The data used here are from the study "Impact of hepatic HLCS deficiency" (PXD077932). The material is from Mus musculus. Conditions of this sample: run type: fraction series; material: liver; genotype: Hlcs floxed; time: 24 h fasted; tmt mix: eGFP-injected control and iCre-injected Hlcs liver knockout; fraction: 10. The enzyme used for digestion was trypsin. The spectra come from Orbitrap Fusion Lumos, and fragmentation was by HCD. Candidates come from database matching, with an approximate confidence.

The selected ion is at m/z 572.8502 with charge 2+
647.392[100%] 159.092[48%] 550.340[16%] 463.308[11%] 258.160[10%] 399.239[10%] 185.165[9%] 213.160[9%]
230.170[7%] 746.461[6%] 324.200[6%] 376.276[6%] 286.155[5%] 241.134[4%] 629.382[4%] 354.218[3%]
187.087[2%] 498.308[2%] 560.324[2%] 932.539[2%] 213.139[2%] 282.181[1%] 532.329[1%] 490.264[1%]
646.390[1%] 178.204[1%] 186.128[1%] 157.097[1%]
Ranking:
1. LVWVPSSK[TMT6plex], probability 0.99
Modifications: a TMT 6/10/11-plex tag on K8; Molecular formula: C52[13C]4H90N11[15N]O13; Calculated monoisotopic mass: 1143.6855 Da; Explained intensity: 93%; Bond coverage: 6 of 7; Protein match: Myosin-9 (Myh9, Q8VDD5); Protein positions: 31-38; Neutral mass: 1143.686 Da
Assignments: y1 = 376.276; y2 = 463.308; y3 = 550.340; y4 = 647.392; y4^2+ = 324.200; y5 = 746.461; y6 = 932.539; b2 = 213.160; b3 = 399.239; b4 = 498.308; y3-H2O = 532.329; y4-H2O = 629.382; a2 = 185.165; VW-CO internal = 258.160; VW internal = 286.155; imm. W = 159.092; intact tag = 230.170